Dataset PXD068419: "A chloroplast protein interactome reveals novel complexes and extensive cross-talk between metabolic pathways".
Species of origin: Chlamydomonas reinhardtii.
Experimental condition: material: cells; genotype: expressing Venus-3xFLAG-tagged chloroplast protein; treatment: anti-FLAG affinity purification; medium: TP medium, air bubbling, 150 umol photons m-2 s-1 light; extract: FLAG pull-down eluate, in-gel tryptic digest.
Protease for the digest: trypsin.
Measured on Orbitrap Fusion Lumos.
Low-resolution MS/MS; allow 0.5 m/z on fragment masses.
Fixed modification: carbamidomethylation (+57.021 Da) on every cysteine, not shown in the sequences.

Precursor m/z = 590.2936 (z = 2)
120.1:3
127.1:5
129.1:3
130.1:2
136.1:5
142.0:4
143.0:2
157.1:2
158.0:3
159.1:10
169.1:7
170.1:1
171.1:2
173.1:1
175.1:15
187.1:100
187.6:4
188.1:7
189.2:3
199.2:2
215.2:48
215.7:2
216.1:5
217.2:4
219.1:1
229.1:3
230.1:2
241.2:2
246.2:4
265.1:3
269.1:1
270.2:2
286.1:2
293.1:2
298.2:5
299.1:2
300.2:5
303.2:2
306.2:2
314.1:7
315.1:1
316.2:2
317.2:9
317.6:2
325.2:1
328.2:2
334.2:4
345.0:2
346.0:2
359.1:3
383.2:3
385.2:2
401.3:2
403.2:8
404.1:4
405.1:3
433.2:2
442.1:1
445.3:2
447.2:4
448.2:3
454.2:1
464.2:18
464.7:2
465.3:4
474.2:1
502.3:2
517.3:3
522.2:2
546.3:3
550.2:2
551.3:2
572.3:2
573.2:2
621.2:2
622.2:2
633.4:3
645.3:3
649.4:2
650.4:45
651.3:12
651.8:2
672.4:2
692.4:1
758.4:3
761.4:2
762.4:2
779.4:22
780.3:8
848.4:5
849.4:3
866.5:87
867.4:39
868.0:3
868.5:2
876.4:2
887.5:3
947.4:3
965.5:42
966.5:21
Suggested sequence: DVVSEWFAAR, 99%
Modifications: none; Chemical formula: C54H78N14O16; Precursor error: +0.5 ppm; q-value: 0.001; Protein: Ocp3 (OCP3, B0F9V8); Position in protein: 311-320; Protein's organism: Chlamydomonas reinhardtii; Precursor neutral mass: 1178.573 Da; Residues the ladder does not order: D1-V2
Fragment matches:
imm(F): 120.1
imm(W): 159.1
y1: 175.1
a2: 187.1
b2: 215.2
y2-NH3: 229.1
y2: 246.2
a3: 286.1
y3-NH3: 300.2
b3: 314.1
y3: 317.2
b4-H2O: 383.2
b4: 401.3
y4: 464.2
y5-NH3: 633.4
y5: 650.4
y5 isotope: 651.3
y6: 779.4
y6 isotope: 780.3
y7-H2O: 848.4
y7: 866.5
y7 isotope: 867.4
y8-H2O: 947.4
y8: 965.5
y8 isotope: 966.5